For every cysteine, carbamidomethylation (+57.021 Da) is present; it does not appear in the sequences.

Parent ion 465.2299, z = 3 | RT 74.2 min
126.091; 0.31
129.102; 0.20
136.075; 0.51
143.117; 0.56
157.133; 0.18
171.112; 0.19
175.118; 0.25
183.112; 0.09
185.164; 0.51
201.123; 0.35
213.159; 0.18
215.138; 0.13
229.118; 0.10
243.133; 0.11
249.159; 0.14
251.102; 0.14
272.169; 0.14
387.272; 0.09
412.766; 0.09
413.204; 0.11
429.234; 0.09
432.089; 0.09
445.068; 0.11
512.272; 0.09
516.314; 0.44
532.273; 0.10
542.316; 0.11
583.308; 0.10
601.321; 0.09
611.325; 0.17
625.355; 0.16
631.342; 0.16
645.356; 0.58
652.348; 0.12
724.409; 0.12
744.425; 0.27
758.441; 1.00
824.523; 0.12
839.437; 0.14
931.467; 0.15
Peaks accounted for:
y1 +R: 175.118
y5: 611.325
y6 +L: 724.409
y7 +D: 839.437
b2 +LD: 229.118
a2: 201.123
imm(Y): 136.075
Top candidate: LDYYDLGIEHR, firm
PTMs: none
Formula: C63H92N16O20
Cleavages seen: 5 of 10
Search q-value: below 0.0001
Source protein: Isocitrate dehydrogenase [NADP] 1 (icd-1, P9WKL1)
Protein's organism: Mycobacterium tuberculosis
Likely co-fragmented peptide: AVLEEVLR (2+), giving b2 171.112, y3 387.272, y4 516.314, y5 645.356, y6 758.441

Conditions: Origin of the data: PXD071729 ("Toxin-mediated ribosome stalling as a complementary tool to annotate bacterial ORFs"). The sample was taken from Mycobacterium tuberculosis H37Rv. The proteins had been digested by trypsin. These spectra were measured on Orbitrap Eclipse.